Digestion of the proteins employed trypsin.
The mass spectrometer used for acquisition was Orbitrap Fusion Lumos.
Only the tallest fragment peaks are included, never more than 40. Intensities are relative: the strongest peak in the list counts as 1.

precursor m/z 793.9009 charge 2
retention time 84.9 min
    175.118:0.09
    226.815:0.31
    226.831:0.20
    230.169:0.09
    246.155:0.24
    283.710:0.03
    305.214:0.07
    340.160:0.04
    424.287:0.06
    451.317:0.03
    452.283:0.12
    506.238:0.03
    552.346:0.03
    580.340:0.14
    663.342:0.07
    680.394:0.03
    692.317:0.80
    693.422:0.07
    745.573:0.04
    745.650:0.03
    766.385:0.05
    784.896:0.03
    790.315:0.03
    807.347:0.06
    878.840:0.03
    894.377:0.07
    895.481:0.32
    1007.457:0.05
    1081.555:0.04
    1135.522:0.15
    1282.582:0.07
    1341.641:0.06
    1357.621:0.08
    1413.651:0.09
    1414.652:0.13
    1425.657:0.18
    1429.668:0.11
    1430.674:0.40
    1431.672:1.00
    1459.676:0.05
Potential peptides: {"[TMTpro]-FGAISDWMEAR": "firm, 99%"}
Modified residues: a TMTpro tag on the N-terminus; Formula: C65[13C]7H108N16[15N]2O20S; Monoisotopic mass: 1585.7884 Da; Bond coverage: 8 of 10; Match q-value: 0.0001; Observed mass: 1585.787 Da; Order not shown by the fragments: G2-A3, M8-E9
Fragment annotation: 175.118 [y(1)]; 246.155 [y(2)]; 305.214 [tag ion]; 424.287 [a(1)]; 452.283 [b(1)]; 506.238 [y(4)]; 552.346 [a(3)]; 580.340 [b(3)]; 692.317 [y(5)]; 693.422 [b(4)]; 784.896 [precursor-H2O(2+)]; 790.315 [y(6)-NH3]; 807.347 [y(6)]; 894.377 [y(7)]; 895.481 [b(6)]; 1007.457 [y(8)]; 1081.555 [b(7)]; 1135.522 [y(10)]; 1341.641 [b(9)]